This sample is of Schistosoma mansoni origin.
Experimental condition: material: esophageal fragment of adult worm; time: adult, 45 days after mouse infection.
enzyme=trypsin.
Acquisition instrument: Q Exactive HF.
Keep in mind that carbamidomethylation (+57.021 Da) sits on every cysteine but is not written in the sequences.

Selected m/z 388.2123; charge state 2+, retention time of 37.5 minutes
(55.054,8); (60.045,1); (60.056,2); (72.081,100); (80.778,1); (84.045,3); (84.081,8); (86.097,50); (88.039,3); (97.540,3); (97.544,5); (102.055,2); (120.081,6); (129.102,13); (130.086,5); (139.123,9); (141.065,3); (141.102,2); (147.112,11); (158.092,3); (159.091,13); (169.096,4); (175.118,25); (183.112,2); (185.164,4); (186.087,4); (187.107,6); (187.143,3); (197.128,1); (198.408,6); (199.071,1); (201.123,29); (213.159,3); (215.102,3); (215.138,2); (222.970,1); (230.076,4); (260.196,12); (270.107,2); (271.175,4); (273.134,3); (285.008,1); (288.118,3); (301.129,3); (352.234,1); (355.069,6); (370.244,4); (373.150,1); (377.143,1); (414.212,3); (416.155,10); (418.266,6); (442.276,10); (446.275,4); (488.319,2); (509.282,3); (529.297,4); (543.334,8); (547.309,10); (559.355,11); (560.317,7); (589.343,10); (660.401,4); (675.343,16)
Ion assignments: S immonium (60.045) | E-18 immonium (84.045) | K-17 immonium (84.081) | L/I immonium (86.097) | a1 (88.039) | E immonium (102.055) | y1-18 (129.102) | y1-17 (130.086) | y1 (147.112) | a2 (201.123) | y2 (260.196) | internal ESA-18 (270.107) | internal ESA (288.118) | y4 (418.266) | y5-18 (529.297) | y5 (547.309)
Best hit: DIESALK, high, 98%
PTMs: none
Calculated mass: 774.4123 Da
Precursor error: -2.9 ppm
Backbone bonds with an ion: 4 of 6
From protein: Annexin (G4VI63)
Location: 389-395
Protein's organism: Schistosoma mansoni
Precursor neutral mass: 774.410 Da
Order taken from the database: D1-I2, S4-A5